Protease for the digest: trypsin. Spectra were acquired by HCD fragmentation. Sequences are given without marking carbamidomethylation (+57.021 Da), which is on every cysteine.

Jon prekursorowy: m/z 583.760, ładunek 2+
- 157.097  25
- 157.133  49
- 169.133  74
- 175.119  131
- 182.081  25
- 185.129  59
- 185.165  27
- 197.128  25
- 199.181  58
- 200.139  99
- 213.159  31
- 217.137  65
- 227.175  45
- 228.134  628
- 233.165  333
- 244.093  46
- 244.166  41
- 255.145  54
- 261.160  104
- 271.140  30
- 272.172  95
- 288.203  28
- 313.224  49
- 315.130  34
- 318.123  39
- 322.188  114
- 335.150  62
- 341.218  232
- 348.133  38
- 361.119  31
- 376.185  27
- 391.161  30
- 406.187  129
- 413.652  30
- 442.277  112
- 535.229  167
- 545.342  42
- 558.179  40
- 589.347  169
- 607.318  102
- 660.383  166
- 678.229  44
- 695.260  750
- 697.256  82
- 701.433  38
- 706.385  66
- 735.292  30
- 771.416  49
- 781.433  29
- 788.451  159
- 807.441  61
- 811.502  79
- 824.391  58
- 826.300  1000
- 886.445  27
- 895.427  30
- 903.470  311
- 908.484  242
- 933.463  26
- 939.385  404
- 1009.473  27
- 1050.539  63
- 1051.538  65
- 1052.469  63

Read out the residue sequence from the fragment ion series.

A neutral mass of 1165.505 Da follows from the precursor at m/z 583.760 with charge 2+.

From a start of water plus a proton (19.018), the y ions read from the C-terminal end:
y1 175.119: +156.101 = R
y2 335.150: +160.031 = C(+57.02)
y3 406.187: +71.037 = A
y4 535.229: +129.042 = E
y5 695.260: +160.031 = C(+57.02)
y6 826.300: +131.040 = M
y7 939.385: +113.085 = L/I
y8 1052.469: +113.084 = L/I
Beyond the last y ion, up to the whole peptide (MH+): 114.04 = possibly N, or G + G

b ions, from the N-terminus, starting at a proton (1.007):
b2 228.134: +227.127 = a gap that could be A + R, or L/I + N, or Q + V
b3 341.218: +113.084 = L/I

Result: <gap 114.04>LLMCEACR, incomplete where a mass is shown. Leu and Ile weigh the same, so both are written L.

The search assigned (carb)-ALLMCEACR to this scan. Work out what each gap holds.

The gap of 114.04 is (carb)-A, calculated 114.043.
Peptide mass: 1165.504 Da (calculated).

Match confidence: secure, 99%
Annotation: y1 = 175.119, int. LL-CO = 199.181, a2 = 200.139, int. LL = 227.175, b2 = 228.134, a3 = 313.224, y2-NH3 = 318.123, y2 = 335.150, b3 = 341.218, y5^2 = 348.133, int. CEA = 361.119, y3 = 406.187, y6^2 = 413.652, y4 = 535.229, y5-NH3 = 678.229, y5 = 695.260, y6 = 826.300, y7 = 939.385, y8 = 1052.469